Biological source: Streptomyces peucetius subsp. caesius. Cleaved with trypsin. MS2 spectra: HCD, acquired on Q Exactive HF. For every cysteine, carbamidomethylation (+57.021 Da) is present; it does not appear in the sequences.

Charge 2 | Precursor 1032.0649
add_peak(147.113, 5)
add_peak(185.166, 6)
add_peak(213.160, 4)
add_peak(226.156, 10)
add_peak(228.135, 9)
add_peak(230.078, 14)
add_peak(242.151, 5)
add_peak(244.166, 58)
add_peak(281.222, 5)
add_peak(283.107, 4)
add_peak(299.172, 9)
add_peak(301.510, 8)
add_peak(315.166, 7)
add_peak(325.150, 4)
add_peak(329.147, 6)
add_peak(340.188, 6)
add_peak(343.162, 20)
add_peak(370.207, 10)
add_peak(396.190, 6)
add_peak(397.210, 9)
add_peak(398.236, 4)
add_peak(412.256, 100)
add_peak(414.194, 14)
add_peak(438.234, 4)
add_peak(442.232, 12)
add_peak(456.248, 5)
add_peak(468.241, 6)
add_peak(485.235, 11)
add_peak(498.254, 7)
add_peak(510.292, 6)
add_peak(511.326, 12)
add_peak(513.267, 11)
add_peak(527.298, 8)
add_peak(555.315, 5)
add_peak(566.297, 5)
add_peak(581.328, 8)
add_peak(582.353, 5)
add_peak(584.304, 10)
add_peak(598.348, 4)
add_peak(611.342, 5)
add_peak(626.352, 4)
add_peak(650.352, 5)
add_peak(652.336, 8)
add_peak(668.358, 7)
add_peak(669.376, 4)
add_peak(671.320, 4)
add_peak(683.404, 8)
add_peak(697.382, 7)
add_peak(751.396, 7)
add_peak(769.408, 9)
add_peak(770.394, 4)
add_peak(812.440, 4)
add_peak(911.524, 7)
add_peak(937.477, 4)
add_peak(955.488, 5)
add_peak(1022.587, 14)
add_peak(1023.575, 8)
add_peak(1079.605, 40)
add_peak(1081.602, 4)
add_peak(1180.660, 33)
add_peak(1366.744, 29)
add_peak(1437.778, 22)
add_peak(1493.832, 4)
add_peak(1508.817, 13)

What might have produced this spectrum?
#1 VLDGGLAAWTGPLETAVPAPK (prob. 0.99)

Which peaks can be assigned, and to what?
mz,ion
147.113,y1
185.166,a2
213.160,b2
226.156,y2-H2O
228.135,internal GGL
230.078,internal DGG
242.151,internal GLA
244.166,y2
299.172,internal GGLA
340.188,internal PLE
343.162,internal LDGG
397.210,internal GPLE
412.256,y4
442.232,b5
511.326,y5
555.315,b6
611.342,internal PLETAV
626.352,b7
683.404,y7
697.382,b8
1022.587,y10
1079.605,y11
1180.660,y12
1366.744,y13
1437.778,y14
1508.817,y15

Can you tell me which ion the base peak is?
Ion y4 is the peak at m/z 412.256: the last 4 residues (PAPK), charge 1+.

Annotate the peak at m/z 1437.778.
The m/z 1437.778 peak is y14, meaning the last 14 residues (AWTGPLETAVPAPK), charge 1+.

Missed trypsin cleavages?
No.

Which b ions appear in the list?
b2, b5, b6, b7 and b8.